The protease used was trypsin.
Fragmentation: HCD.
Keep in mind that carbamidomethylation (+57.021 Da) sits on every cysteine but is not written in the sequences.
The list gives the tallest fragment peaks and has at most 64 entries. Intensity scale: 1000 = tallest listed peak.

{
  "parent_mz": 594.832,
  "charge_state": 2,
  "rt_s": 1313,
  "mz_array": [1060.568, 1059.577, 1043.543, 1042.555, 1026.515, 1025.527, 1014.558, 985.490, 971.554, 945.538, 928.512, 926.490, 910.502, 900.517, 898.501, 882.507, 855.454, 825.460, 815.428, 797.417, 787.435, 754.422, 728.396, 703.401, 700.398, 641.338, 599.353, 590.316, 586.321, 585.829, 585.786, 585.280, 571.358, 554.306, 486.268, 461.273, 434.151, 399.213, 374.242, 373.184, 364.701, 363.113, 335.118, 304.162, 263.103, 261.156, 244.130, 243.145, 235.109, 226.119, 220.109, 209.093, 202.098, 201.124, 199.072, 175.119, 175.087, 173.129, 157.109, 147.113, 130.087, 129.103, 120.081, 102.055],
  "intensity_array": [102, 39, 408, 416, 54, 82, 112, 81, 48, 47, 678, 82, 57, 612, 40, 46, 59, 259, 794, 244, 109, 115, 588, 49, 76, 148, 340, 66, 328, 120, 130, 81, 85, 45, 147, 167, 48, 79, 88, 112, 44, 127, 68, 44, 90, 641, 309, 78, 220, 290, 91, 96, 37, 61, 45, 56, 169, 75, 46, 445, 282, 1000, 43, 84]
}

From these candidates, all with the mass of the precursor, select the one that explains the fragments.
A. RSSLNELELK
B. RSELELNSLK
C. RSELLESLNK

Chosen: C (RSELLESLNK).

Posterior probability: 99%
Fragment annotation:
mz,ion
102.055,E immonium
129.103,y1-H2O
130.087,y1-NH3
147.113,y1
173.129,int(SL-CO)
201.124,int(SL)
243.145,y2-H2O
244.130,y2-NH3
261.156,y2
364.701,b6 2+
373.184,b3
374.242,y3
399.213,b7-H2O 2+
461.273,y4
486.268,b4
571.358,a5
585.829,precursor-H2O 2+
586.321,precursor-NH3 2+
590.316,y5
599.353,b5
700.398,a6
703.401,y6
728.396,b6
787.435,a7
797.417,b7-H2O
815.428,b7
900.517,a8
910.502,b8-H2O
928.512,b8
1014.558,y9-H2O
1025.527,b9-NH3
1042.555,b9